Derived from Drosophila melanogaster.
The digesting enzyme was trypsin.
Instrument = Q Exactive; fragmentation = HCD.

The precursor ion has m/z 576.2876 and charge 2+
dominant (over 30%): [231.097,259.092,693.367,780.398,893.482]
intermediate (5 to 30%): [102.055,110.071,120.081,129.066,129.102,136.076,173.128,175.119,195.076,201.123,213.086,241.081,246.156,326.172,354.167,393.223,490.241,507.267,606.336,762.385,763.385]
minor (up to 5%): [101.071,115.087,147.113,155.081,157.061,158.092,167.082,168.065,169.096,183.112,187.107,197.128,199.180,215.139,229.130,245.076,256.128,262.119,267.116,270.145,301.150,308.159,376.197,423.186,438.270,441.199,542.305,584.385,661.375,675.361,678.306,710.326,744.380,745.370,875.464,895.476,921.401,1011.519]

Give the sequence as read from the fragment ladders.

The precursor at m/z 576.2876, charge 2+, has a neutral mass of 1150.561 Da.

y series, C-terminal residue first, counted from water plus a proton (19.018):
y1 175.119: +156.101 = R
y2 246.156: +71.037 = A
y3 393.223: +147.067 = F
y4 507.267: +114.044 = N
y5 606.336: +99.069 = V
y6 693.367: +87.031 = S
y7 780.398: +87.031 = S
y8 893.482: +113.084 = L/I
Gap between the last y ion and the whole peptide (MH+): 258.09 = possibly E + E

What the steps support is <258.09>LSSVNFAR; they leave the rest open. Each L may be isoleucine.

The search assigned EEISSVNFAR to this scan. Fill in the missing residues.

258.09 Da is EE, whose residues add up to 258.085.
Peptide mass: 1150.562 Da (calculated).

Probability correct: 99%
Fragment ions:
m/z 102.055: a1
m/z 120.081: imm. F
m/z 158.092: y1-NH3
m/z 169.096: internal SV-H2O
m/z 173.128: internal IS-CO
m/z 175.119: y1
m/z 183.112: internal IS-H2O
m/z 187.107: internal SV
m/z 201.123: internal IS
m/z 229.130: y2-NH3
m/z 231.097: a2
m/z 241.081: b2-H2O
m/z 246.156: y2
m/z 259.092: b2
m/z 262.119: internal NF
m/z 301.150: internal SVN
m/z 354.167: b3-H2O
m/z 376.197: y3-NH3
m/z 393.223: y3
m/z 441.199: b4-H2O
m/z 490.241: y4-NH3
m/z 507.267: y4
m/z 606.336: y5
m/z 675.361: y6-H2O
m/z 693.367: y6
m/z 762.385: y7-H2O
m/z 780.398: y7
m/z 875.464: y8-H2O
m/z 893.482: y8